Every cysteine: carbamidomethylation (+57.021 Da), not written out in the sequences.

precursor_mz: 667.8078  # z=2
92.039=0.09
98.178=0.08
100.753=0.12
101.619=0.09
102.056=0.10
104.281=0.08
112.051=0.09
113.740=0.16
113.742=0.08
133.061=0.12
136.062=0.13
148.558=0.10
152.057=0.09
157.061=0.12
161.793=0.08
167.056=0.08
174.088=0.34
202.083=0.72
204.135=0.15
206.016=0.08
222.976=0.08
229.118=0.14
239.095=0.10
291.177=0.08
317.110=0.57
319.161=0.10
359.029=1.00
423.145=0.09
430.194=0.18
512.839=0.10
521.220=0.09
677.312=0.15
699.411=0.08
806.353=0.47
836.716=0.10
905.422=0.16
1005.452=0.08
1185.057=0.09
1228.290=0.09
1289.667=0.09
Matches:
1) NSDLVETEQDGK | 99%
Formula: C53H87N15O25
Mass error: +1.0 ppm
Cleavages seen: 7 of 11
Observed mass: 1333.601 Da
Order taken from the database: N1-S2, T7-Q9, G11-K12
Fragment assignments: y2+ (204.135), y3+ (319.161), y6+ (677.312), y7+ (806.353), y8+ (905.422), b2+ (202.083), b3+ (317.110), b4+ (430.194), a2+ (174.088), DL internal (229.118), imm E (102.056)

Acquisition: Proteolysis: trypsin. Acquired on Q Exactive.